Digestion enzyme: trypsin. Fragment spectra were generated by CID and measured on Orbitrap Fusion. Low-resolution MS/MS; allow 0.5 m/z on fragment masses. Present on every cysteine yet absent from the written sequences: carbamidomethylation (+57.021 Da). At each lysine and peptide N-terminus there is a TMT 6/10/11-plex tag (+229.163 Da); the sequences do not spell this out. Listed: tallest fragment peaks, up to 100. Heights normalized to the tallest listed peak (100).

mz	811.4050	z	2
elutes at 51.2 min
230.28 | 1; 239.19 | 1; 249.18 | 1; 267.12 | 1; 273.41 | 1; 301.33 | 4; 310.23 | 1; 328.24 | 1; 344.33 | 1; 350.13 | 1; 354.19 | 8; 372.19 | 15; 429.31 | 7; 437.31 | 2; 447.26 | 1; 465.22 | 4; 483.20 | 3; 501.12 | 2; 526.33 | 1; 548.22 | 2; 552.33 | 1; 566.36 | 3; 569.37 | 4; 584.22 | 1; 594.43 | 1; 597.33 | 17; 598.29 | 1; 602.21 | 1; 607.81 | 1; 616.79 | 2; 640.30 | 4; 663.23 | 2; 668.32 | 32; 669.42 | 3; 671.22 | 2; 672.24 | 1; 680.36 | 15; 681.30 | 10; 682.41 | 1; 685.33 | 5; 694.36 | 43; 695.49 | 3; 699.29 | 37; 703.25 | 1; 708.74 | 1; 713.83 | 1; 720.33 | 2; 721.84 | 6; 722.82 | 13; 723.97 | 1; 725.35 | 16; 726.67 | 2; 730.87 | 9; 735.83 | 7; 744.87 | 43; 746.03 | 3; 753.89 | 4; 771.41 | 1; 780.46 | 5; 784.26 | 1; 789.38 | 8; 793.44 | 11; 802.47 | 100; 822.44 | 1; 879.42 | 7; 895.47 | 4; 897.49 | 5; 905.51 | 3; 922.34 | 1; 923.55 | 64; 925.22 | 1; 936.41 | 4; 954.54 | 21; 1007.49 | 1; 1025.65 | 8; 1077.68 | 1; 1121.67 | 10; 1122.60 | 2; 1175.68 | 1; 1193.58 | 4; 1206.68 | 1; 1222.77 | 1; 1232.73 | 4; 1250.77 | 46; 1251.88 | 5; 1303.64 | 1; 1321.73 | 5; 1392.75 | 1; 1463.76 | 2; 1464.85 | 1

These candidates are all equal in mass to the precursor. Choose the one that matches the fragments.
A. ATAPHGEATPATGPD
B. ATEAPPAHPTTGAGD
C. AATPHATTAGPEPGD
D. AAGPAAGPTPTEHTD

The peptide is AAGPAAGPTPTEHTD (D).

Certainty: 99%
Peak annotations: {"301.33": "b1", "354.19": "b2-18 or y3-18", "372.19": "y3 or b2", "429.31": "b3", "483.20": "y4-18", "501.12": "y4", "569.37": "a5", "597.33": "b5", "598.29": "b5+i", "640.30": "a6", "668.32": "b6", "669.42": "b6+i", "694.36": "b13(2+)", "699.29": "y6", "725.35": "b7", "744.87": "b14(2+)", "802.47": "precursor-18(2+)", "879.42": "y8-18", "895.47": "a9", "897.49": "y8", "905.51": "b9-18", "923.55": "b9", "936.41": "y9-18", "954.54": "y9", "1025.65": "y10", "1121.67": "b11", "1122.60": "b11+i", "1193.58": "y12", "1250.77": "y13 or b12", "1321.73": "y14"}